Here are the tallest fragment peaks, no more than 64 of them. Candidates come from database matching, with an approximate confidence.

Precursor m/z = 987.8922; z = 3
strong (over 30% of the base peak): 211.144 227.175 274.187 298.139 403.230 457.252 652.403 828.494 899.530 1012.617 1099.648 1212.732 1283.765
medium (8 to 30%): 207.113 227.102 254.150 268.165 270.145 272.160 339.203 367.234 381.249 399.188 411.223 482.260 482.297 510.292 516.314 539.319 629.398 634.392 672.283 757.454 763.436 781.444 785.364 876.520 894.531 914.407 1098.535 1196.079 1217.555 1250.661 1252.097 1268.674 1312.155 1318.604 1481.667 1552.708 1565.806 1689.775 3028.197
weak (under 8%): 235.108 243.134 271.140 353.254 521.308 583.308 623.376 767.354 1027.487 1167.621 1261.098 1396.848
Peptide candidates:
1. VTAPIGIEIGSETPAEIAISIAAQLIEVR	confident, 99%
Chemical formula: C132H225N33O43
Calculated monoisotopic mass: 2960.6434 Da
Precursor error: +3.8 ppm
Explained intensity: 80%
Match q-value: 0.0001
Taxon: Roseburia intestinalis
Measured neutral mass: 2960.655 Da
Order not shown by the fragments: V1-A3, P4-I5, G10-E12, P14-E16, V28-R29
What each peak is: 274.187 -> y2 | 403.230 -> y3 | 516.314 -> y4 | 629.398 -> y5 | 757.454 -> y6 | 828.494 -> y7 | 899.530 -> y8 | 1012.617 -> y9 | 1099.648 -> y10 | 1212.732 -> y11 | 1283.765 -> y12 | 1396.848 -> y13 | 272.160 -> b3 | 482.297 -> b5 | 539.319 -> b6 | 652.403 -> b7 | 781.444 -> b8 | 894.531 -> b9 | 1167.621 -> b12 | 1268.674 -> b13 | 1565.806 -> b16 | 254.150 -> b3-H2O | 521.308 -> b6-H2O | 634.392 -> b7-H2O | 763.436 -> b8-H2O | 876.520 -> b9-H2O | 1250.661 -> b13-H2O | 211.144 -> int PI | 227.175 -> int LI | 243.134 -> int IE | 268.165 -> int PIG | 270.145 -> int TAP | 271.140 -> int AAQ | 298.139 -> int PAE | 339.203 -> int APIG | 381.249 -> int PIGI | 399.188 -> int ETPA | 411.223 -> int PAEI | 482.260 -> int PAEIA | 510.292 -> int PIGIE | 623.376 -> int PIGIEI
Likely also present: YAPIQSGIMVTIHAYTGDQMTLDGPQR, 3+, precursor 988.49. Ions: 235.108 -> b2 | 457.252 -> y4 | 1217.555 -> y11 | 1318.604 -> y12 | 1481.667 -> y13 | 1552.708 -> y14 | 1689.775 -> y15

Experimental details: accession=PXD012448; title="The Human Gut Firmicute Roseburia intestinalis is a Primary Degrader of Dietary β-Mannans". Taxonomy: Roseburia intestinalis L1-82. Sample conditions: strain: L1-82; genome: PRJNA30005; medium: YCFA with 0.5% glucose; time: mid-exponential phase. Proteins were cut into peptides with trypsin. MS instrument: Q Exactive | fragmentation: HCD.